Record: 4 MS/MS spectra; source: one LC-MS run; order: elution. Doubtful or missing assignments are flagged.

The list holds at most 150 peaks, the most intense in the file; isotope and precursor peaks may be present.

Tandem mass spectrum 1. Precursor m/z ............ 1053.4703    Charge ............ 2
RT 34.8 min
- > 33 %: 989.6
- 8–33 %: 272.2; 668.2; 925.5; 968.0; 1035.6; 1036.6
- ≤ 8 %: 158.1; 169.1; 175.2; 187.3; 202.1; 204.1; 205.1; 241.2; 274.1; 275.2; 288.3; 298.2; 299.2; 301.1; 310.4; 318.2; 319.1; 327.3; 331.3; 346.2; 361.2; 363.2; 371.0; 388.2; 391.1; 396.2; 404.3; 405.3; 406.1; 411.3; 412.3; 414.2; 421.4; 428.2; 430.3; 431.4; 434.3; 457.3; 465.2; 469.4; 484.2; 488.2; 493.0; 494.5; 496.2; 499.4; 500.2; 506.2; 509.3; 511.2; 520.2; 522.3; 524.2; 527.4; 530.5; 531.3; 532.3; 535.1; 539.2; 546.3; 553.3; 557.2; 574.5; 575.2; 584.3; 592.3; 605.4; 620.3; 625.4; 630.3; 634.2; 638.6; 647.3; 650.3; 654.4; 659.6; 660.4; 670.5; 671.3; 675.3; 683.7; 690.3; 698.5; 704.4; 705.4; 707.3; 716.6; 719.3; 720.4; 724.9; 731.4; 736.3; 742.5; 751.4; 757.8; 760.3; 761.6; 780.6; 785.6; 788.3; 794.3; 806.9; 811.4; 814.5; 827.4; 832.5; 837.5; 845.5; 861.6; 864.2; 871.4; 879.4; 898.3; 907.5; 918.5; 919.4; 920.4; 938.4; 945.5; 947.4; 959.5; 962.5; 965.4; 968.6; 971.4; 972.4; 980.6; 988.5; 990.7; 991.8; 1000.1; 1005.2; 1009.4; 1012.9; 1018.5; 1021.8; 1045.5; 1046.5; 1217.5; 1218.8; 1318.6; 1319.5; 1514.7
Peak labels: 175.2 = y1; 272.2 = y2; 457.3 = y3; 670.5 = y5; 945.5 = y7; 1046.5 = y8; 1217.5 = y10; 1318.6 = y11; 205.1 = b2; 592.3 = b6; 788.3 = b8; 575.2 = b6-17; 760.3 = a8; 1319.5 = y11 isotope
Proposed peptides: {"GM(+15.99)GESNPVTGNTC(+57.02)DNVK(+57.02)PR": "toss-up, 40%"}

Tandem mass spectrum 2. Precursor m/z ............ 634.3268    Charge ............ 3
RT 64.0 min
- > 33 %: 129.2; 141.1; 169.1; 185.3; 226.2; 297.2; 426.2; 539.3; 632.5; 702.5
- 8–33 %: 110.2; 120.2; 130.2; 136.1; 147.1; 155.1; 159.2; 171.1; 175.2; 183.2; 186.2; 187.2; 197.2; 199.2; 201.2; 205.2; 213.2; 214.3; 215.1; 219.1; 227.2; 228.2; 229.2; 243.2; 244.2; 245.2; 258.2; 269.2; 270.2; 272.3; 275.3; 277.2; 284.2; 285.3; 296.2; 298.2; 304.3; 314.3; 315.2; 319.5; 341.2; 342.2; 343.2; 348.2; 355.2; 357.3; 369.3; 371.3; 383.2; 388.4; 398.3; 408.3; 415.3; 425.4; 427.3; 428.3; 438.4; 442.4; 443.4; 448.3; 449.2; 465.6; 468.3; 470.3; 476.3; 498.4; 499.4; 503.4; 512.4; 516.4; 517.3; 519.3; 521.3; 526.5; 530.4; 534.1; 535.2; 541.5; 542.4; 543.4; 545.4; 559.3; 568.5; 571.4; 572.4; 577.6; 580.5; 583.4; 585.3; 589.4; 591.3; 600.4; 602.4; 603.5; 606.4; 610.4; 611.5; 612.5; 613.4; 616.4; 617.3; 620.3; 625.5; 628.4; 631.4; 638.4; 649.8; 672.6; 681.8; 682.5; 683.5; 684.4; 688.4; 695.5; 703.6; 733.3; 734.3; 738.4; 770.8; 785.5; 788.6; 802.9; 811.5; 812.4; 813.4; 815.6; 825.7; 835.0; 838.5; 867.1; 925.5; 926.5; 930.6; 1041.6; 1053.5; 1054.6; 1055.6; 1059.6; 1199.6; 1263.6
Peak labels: 147.1 = y1; 275.3 = y2; 388.4 = y3; 516.4 = y4; 631.4 = y5; 702.5 = y6; 815.6 = y7; 930.6 = y8; 1059.6 = y9; 530.4 = y9^2+; 1263.6 = y11; 738.4 = y13^2+; 838.5 = y15^2+; 867.1 = y16^2+; 169.1 = b2; 226.2 = b3; 297.2 = b4; 426.2 = b5; 539.3 = b6; 638.4 = b7; 695.5 = b8; 1199.6 = b12; 600.4 = b12^2+; 129.2 = y1-18; 258.2 = y2-17; 498.4 = y4-18; 141.1 = a2; 521.3 = b6-18 or y9-18^2+; 427.3 = b5 isotope; 703.6 = y6 isotope
Proposed peptides: {"(+26.02)-AAGAELVGM(+15.99)EDLADQIKK": "very likely, 90%"}

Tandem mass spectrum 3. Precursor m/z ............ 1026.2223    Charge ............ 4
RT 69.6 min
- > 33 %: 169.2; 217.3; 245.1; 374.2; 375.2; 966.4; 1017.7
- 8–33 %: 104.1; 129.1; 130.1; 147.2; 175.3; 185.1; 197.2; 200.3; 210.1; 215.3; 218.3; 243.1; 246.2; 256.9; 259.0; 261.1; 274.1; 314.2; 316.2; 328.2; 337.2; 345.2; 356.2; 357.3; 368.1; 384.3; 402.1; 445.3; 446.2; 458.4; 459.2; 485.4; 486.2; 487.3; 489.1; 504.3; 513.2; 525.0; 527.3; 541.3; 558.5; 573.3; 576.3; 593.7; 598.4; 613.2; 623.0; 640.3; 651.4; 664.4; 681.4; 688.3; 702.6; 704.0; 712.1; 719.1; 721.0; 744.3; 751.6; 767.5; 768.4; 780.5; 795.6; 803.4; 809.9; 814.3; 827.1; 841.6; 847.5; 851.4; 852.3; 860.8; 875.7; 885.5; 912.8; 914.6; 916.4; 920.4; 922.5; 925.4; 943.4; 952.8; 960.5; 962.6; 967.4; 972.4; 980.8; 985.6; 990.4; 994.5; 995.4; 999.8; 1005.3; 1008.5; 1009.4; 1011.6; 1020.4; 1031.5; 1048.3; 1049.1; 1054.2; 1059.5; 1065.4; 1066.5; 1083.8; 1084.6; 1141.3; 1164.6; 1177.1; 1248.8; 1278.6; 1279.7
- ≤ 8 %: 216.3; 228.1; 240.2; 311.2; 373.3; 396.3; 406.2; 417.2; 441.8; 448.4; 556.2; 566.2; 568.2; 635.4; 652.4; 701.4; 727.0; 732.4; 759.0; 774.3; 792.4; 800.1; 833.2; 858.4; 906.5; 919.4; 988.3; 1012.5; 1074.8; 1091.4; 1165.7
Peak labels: 147.2 = y1; 246.2 = y2; 375.2 = y3; 504.3 = y4; 651.4 = y5; 780.5 = y6; 851.4 = y7; 966.4 = y8; 1065.4 = y9; 1164.6 = y10; 1279.7 = y11; 1248.8 = y24^2+; 245.1 = b2; 374.2 = b3; 487.3 = b4; 1278.6 = b11; 704.0 = b12^2+; 803.4 = b14^2+; 129.1 = y1-18; 356.2 = b3-18; 217.3 = a2; 104.1 = immonium M; 652.4 = y5 isotope; 852.3 = y7 isotope; 967.4 = y8 isotope; 1066.5 = y9 isotope; 1165.7 = y10 isotope
Proposed peptides: {"LMEIAQQQHAQQQAGSADASANNAKDDDVVDAEFEEVK selected as M+1": "toss-up, 40%", "LMEIAQQQHAQQQAGSADASANN(+0.98)AKDDDVVDAEFEEVK": "long shot, 30%", "LMEIAQQQHAQQQAGSADASAN(+0.98)NAKDDDVVDAEFEEVK": "long shot, 15%"}

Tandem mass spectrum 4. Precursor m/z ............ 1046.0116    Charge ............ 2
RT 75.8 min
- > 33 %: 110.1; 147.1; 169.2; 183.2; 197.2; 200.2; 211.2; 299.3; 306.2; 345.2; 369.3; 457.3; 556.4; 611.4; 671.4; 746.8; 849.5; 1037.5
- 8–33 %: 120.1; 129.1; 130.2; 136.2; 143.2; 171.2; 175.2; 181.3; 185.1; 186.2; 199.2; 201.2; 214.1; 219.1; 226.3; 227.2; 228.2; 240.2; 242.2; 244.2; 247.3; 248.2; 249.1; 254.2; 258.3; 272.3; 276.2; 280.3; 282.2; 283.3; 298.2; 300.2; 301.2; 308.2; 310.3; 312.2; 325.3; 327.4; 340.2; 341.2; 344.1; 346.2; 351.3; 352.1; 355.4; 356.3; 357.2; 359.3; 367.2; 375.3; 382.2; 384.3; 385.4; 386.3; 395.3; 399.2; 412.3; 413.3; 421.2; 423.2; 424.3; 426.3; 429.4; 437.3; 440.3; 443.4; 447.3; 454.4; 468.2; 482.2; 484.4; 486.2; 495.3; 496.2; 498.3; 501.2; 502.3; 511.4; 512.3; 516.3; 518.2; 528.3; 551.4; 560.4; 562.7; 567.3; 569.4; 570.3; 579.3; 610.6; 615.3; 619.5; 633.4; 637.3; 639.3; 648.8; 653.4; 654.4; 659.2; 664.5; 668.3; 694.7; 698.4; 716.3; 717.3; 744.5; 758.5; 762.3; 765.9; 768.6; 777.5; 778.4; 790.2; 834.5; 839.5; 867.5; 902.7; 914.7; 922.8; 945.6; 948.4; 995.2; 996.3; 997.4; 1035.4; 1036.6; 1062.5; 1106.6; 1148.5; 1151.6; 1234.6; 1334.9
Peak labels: 175.2 = y1; 306.2 = y2; 421.2 = y3; 579.3 = y5; 849.5 = y8; 948.4 = y9; 1062.5 = y10; 1234.6 = y12; 247.3 = b2; 344.1 = b3; 457.3 = b4; 615.3 = b6; 914.7 = b9; 839.5 = b8-18; 219.1 = a2; 429.4 = a4; 516.3 = a5; 1037.5 = prec-18^2+
Proposed peptides: {"FVPLSALEGDNVAAQSAN(+0.98)MR": "very likely, 85%"}

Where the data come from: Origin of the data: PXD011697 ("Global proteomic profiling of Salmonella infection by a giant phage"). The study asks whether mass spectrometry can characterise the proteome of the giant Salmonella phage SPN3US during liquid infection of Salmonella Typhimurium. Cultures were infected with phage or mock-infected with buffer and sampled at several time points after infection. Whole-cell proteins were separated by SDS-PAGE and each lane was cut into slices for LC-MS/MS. Proteolysis was carried out with trypsin. Data acquired on Orbitrap Fusion Lumos. Fragment tolerance: 0.5 m/z.